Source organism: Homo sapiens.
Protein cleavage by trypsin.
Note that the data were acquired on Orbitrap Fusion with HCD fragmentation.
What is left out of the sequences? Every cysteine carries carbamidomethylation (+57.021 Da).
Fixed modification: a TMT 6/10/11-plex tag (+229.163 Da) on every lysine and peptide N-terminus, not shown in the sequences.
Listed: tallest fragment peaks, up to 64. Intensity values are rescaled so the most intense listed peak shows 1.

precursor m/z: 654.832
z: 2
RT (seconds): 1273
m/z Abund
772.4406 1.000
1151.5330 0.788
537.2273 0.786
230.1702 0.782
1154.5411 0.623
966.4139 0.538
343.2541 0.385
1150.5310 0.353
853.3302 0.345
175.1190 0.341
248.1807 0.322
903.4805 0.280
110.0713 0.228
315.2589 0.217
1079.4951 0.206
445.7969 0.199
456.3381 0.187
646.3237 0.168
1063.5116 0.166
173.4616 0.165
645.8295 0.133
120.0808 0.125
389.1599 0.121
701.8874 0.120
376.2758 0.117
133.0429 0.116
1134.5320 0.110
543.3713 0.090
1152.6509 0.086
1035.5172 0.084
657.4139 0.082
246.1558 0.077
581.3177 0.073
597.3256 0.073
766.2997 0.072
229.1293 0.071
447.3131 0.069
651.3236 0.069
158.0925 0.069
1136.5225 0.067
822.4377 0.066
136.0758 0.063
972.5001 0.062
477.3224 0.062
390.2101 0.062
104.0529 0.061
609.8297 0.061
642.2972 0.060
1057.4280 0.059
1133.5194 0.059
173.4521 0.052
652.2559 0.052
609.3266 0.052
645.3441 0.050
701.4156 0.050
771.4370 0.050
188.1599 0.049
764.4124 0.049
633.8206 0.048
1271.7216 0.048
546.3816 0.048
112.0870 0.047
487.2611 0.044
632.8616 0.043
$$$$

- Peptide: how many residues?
  Residues: 9.

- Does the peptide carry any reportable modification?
  None to report.

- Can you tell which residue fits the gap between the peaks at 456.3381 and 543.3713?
  With a residue mass of 87.0320, serine (S) matches the gap of 87.0332.

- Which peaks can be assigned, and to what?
  104.0529,immonium M
112.0870,immonium R-17
133.0429,immonium C(cam)
158.0925,y1-17
175.1190,y1
229.1293,y2-17
230.1702,cleaved tag
246.1558,y2
315.2589,a1
343.2541,b1
389.1599,y3-17
456.3381,b2
537.2273,y4
543.3713,b3
645.8295,precursor-18^2+
646.3237,precursor-17^2+
652.2559,y5
657.4139,b4
766.2997,y6
772.4406,b5
853.3302,y7
903.4805,b6
966.4139,y8
1035.5172,a7
1063.5116,b7

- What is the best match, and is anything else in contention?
  LLSNDMCAR
Match confidence: very high
Other candidates: none found

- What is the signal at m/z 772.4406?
  The peak at m/z 772.4406 comes from b5, that is, the first 5 residues (LLSND), charge 1+.

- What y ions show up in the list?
  y1, y2, y4, y5, y6, y7 and y8.